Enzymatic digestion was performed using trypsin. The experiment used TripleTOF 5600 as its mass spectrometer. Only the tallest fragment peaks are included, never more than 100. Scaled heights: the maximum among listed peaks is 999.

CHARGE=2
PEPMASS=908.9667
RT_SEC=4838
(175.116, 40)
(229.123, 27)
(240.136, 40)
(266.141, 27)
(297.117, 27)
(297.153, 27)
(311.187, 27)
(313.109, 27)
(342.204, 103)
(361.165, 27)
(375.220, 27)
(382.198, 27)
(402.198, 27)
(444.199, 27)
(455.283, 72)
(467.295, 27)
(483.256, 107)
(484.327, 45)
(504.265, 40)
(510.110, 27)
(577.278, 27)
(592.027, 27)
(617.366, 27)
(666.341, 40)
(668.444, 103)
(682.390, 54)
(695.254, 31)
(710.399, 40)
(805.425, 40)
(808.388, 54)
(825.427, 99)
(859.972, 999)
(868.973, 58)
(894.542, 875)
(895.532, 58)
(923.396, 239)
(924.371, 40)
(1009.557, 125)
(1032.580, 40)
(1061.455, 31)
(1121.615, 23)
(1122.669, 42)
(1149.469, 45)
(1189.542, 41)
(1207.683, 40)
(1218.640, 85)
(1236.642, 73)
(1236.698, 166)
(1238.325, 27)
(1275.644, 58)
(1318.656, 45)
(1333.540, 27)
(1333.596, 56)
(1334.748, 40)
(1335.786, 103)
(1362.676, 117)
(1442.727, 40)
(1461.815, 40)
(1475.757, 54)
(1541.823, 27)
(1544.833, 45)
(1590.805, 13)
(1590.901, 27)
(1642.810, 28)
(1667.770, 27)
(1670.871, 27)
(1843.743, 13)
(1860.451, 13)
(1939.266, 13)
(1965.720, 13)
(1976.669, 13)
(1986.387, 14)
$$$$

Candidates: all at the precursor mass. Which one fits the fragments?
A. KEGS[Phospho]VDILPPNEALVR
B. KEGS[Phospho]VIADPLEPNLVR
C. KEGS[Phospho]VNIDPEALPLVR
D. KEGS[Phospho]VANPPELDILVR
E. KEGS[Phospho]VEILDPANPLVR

Answer C: KEGS[Phospho]VNIDPEALPLVR. Matched b and y ions stand at 4 for A, 4 for B, 12 for C, 4 for D and 6 for E.

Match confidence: 99%
Matched peaks: y1 175.116, y4 484.327, y6 668.444, y8 894.542, y9 1009.557, y10 1122.669, y11 1236.698, y12 1335.786, b8 923.396, b10 1149.469, b12 1333.596, b15 1642.810, y4-NH3 467.295, y14-H3PO4 1461.815, b2-H2O 240.136, b3-H2O 297.153, b5-H3PO4 483.256, b15-H3PO4 1544.833, precursor-H3PO4²⁺ 859.972